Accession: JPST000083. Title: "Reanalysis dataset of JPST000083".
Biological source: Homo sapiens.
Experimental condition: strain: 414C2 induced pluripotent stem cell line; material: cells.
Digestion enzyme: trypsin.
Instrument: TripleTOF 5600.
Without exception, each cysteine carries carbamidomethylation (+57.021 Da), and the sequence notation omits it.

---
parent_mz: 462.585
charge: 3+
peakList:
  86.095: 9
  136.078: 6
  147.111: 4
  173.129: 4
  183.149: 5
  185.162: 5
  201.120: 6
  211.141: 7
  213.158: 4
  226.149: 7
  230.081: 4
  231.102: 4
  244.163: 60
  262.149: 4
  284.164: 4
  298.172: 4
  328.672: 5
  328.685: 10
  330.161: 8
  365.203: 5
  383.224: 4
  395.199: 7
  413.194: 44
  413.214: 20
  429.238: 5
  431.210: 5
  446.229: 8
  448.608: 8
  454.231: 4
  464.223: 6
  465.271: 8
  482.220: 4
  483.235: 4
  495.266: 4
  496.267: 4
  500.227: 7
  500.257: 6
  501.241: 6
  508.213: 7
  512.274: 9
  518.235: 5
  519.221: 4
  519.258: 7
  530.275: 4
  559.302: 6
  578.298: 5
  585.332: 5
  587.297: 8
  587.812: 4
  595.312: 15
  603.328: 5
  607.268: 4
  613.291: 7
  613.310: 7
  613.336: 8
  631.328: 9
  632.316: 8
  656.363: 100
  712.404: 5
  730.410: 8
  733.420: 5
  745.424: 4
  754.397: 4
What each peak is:
mz,ion
86.095,imm L/I
147.111,y(1)
173.129,a(2)
183.149,internal PL-CO
185.162,internal LV-CO
201.120,b(2)
211.141,internal PL
213.158,internal LV
244.163,y(2)
298.172,internal PLS
328.685,y(6)++
330.161,b(3)
413.194,b(4)-H2O
431.210,b(4)
446.229,y(4)
500.227,b(5)-H2O
518.235,b(5)
559.302,y(5)
603.328,a(6)
613.310,b(6)-H2O
631.328,b(6)
656.363,y(6)
730.410,b(7)
Assignment: SLETSLVPLSDPK - 99%
PTMs: none
Formula: C61H104N14O22
Calculated mass: 1384.7450 Da
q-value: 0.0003
Protein: Galactokinase (GALK1, P51570)
Organism: Homo sapiens
Order taken from the database: S1-L2, S10-D11